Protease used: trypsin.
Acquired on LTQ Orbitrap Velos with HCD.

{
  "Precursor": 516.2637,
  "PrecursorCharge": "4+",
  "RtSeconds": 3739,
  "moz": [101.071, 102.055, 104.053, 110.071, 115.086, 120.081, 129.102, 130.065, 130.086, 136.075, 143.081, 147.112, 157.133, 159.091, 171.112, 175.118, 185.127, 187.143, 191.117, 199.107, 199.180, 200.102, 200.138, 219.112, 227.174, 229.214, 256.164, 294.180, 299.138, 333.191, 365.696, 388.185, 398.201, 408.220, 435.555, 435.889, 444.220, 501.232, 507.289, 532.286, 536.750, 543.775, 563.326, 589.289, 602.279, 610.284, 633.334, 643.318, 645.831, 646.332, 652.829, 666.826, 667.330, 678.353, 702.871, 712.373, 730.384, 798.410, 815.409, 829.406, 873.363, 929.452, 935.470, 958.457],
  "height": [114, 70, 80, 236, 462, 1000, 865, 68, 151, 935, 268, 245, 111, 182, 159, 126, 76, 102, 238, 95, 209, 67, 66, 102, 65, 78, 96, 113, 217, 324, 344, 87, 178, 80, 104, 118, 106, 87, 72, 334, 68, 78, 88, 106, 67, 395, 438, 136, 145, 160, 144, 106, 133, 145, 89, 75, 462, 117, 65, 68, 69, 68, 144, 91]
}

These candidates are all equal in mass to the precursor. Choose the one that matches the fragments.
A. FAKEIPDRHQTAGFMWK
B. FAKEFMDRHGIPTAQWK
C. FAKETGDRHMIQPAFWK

The answer is FAKEFMDRHGIPTAQWK, option B. How many b and y ions match? 5 for A, 11 for B and 4 for C.

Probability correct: 0.99
Identified fragments: {"imm. Q": 101.071, "imm. E": 102.055, "imm. M": 104.053, "imm. H": 110.071, "imm. F": 120.081, "y1-H2O": 129.102, "y1-NH3": 130.086, "y1": 147.112, "imm. W": 159.091, "internal GI": 171.112, "a2": 191.117, "internal PT": 199.107, "internal AQ": 200.102, "internal AK": 200.138, "b2": 219.112, "y2": 333.191, "y6++": 365.696, "b9+++": 388.185, "internal PTAQ": 398.201, "y3-NH3": 444.220, "y4": 532.286, "b10++": 610.284, "y5": 633.334, "y11-H2O++": 645.831, "y11-NH3++": 646.332, "b11++": 666.826, "b11++ isotope": 667.330, "y6-H2O": 712.373, "y6": 730.384, "b16++": 958.457}